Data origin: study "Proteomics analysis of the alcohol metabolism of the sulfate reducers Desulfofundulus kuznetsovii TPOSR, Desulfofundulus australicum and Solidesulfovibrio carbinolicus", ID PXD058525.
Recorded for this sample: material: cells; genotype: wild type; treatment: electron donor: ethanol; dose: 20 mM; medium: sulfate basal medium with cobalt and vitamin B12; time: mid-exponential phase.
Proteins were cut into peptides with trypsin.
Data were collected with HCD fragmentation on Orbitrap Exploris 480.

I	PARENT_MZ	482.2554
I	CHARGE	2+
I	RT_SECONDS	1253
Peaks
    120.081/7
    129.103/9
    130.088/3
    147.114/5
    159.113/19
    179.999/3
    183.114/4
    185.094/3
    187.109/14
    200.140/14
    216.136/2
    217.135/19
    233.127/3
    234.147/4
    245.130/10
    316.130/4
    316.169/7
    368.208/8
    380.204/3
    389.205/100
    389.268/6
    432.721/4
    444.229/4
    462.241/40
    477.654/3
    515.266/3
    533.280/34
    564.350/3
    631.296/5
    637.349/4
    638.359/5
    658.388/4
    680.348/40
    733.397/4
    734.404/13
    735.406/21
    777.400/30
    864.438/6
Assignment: VSPFAPMSK
Confidence in the match: near certain, 99%
Formula: C44H70N10O12S
Calculated monoisotopic mass: 962.4895 Da
Matched intensity: 79%
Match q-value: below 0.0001
Source protein: Initiator Rep protein WH1 domain-containing protein (C3Y92_20640, A0A4P6HQV0)
Protein positions: 82-90
Observed mass: 962.496 Da
Residues whose order the peaks leave open: P6-M7
Marked peaks:
  120.08 immonium F
  129.10 y1-H2O
  130.09 y1-NH3
  147.11 y1
  159.11 a2
  185.09 internal-SP
  187.11 b2
  216.14 y2-H2O
  217.14 internal-PF-CO
  234.15 y2
  245.13 internal-PF
  316.17 internal-PFA
  380.20 y7-H2O++
  389.21 y7++
  432.72 y8++
  444.23 y4-H2O
  462.24 y4
  515.27 y5-H2O
  533.28 y5
  631.30 internal-PFAPMS
  680.35 y6
  777.40 y7
  864.44 y8